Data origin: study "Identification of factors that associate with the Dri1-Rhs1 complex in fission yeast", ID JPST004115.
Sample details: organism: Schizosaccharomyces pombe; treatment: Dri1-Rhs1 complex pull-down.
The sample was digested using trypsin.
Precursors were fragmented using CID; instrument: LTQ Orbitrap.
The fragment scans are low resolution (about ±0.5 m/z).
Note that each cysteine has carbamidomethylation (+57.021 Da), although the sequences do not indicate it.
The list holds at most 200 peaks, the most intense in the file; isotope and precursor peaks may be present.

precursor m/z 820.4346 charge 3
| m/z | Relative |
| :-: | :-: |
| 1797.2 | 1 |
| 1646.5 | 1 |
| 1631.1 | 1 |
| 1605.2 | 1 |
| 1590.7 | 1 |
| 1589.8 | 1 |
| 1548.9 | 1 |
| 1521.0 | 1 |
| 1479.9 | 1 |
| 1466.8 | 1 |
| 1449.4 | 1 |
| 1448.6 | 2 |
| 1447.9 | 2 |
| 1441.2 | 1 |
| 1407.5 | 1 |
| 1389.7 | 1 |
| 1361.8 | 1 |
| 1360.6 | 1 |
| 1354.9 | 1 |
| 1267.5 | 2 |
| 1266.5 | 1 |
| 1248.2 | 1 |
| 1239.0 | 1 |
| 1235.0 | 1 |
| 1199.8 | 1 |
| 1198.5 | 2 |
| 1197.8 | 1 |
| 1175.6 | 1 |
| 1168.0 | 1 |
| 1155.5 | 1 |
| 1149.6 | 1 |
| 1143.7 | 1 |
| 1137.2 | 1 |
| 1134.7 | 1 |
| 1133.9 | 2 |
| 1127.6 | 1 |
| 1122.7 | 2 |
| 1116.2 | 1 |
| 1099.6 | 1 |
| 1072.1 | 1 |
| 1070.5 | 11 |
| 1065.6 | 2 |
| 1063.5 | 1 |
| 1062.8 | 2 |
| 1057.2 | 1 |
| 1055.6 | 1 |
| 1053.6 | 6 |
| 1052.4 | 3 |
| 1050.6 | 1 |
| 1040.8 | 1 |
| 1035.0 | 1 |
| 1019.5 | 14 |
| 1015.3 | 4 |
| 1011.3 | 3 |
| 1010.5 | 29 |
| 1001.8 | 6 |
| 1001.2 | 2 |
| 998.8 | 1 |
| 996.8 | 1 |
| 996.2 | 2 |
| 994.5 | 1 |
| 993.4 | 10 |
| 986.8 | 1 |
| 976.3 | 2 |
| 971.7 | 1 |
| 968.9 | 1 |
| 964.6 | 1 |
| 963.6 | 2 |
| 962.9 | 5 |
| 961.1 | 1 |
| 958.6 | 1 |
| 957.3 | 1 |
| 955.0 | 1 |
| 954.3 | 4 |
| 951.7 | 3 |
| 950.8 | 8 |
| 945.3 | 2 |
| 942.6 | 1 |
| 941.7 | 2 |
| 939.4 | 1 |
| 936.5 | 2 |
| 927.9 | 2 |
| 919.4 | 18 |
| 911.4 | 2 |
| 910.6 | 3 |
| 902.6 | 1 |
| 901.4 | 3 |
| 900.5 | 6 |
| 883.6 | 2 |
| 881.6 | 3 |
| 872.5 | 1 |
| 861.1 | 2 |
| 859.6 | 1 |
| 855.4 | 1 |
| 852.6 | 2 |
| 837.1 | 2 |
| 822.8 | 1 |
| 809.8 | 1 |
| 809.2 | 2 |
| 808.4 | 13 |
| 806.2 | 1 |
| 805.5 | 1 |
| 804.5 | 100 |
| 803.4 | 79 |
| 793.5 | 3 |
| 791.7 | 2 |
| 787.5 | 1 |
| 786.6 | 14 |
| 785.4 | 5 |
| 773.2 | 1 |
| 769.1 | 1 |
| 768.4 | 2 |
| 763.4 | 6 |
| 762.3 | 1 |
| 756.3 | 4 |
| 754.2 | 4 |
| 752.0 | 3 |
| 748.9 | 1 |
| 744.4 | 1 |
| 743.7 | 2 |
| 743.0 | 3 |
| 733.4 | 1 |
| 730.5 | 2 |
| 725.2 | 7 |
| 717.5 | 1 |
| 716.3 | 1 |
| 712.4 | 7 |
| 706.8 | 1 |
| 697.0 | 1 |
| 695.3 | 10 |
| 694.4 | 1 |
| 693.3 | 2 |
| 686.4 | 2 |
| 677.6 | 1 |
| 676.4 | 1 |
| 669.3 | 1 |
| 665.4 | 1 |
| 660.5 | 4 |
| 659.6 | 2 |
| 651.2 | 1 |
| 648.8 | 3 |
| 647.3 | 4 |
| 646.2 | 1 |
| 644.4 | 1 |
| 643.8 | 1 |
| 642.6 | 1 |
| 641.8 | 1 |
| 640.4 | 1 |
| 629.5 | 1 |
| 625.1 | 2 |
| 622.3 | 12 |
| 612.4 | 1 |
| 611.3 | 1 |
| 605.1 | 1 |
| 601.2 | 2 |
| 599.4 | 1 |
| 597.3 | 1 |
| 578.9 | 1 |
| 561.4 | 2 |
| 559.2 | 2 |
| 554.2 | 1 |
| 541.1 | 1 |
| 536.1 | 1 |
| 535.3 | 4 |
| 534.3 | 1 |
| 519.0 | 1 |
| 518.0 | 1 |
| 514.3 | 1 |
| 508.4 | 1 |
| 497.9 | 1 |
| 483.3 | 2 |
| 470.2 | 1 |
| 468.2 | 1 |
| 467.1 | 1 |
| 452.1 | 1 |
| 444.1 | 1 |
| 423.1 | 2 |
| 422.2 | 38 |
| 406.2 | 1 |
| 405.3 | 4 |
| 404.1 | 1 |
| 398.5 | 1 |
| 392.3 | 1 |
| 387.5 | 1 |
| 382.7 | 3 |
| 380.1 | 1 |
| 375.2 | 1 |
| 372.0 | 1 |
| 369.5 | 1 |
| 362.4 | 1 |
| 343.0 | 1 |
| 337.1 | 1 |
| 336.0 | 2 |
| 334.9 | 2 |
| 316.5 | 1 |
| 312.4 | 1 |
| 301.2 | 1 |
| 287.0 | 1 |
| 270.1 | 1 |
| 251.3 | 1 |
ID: IVMTQSPLSLPVSLGDQASISCR
ID confidence: fairly confident
Modified residues: only the fixed ones
Chemical formula: C104H179N29O35S2
Theoretical neutral mass: 2458.2560 Da
Precursor mass error: +10.6 ppm
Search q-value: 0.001
Residues the ladder does not order: I1-S6, P7-S9, P11-L14, G15-Q17, S21-R23
Fragment assignments: 422.2: y3; 535.3: y4; 622.3: y5; 693.3: y6; 993.4: y9; 695.3: y13 2+; 752.0: y14 2+; 900.5: y17 2+; 660.5: b6; 1070.5: b10; 1019.5: b20 2+; 405.3: y3-NH3; 803.4: y7-H2O; 804.5: y7-NH3; 743.0: y14-H2O 2+; 786.6: y15-H2O 2+; 1052.4: b10-H2O; 1053.6: b10-NH3; 625.1: b12-H2O 2+; 910.6: b18-H2O 2+; 1010.5: b20-H2O 2+; 919.4: b18 2+ or y8-NH3; 406.2: y3-NH3 isotope; 423.1: y3 isotope; 536.1: y4 isotope; 694.4: y6 isotope; 805.5: y7-NH3 isotope; 994.5: y9 isotope